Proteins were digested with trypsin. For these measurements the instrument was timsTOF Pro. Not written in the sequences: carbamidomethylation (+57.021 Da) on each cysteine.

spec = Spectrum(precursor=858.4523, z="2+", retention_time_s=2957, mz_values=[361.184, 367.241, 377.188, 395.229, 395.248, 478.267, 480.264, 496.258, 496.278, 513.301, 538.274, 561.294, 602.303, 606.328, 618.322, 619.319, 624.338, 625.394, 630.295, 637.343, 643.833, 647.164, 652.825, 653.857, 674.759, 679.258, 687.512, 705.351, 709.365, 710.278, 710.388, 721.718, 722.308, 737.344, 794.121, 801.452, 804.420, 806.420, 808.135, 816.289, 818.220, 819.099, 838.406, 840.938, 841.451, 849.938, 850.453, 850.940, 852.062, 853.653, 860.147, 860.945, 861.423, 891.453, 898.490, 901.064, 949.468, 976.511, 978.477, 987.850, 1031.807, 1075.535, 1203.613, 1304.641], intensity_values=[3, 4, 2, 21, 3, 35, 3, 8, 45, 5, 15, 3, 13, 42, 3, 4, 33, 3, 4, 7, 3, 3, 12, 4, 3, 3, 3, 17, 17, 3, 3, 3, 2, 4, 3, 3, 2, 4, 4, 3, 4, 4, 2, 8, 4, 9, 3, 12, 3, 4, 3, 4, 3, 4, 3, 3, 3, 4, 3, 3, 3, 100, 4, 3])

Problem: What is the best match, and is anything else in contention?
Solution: QAVLTQPSSVSGSLGQ(+0.98)R
Confidence: 95%

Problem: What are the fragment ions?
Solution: 361.184 -> y3 | 395.229 -> b4-17 | 496.278 -> b5-17 | 513.301 -> b5 | 538.274 -> y11^2 | 561.294 -> y5 | 602.303 -> y12^2 | 618.322 -> y6 | 624.338 -> b6-17 | 652.825 -> y13^2 | 705.351 -> y7 | 709.365 -> y14^2 | 804.420 -> y8 | 849.938 -> prec-17^2 | 891.453 -> y9 | 978.477 -> y10 | 1075.535 -> y11 | 1203.613 -> y12 | 1304.641 -> y13

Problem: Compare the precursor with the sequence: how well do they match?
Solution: Theoretical m/z 858.4498; mass error +3.0 ppm.

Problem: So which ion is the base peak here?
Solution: The peak at m/z 1075.535 belongs to y11, i.e. the last 11 residues (PSSVSGSLGQR), charge 1+.

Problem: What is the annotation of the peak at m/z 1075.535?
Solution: The peak at m/z 1075.535 is assigned to y11, which represents the last 11 residues (PSSVSGSLGQR), charge 1+.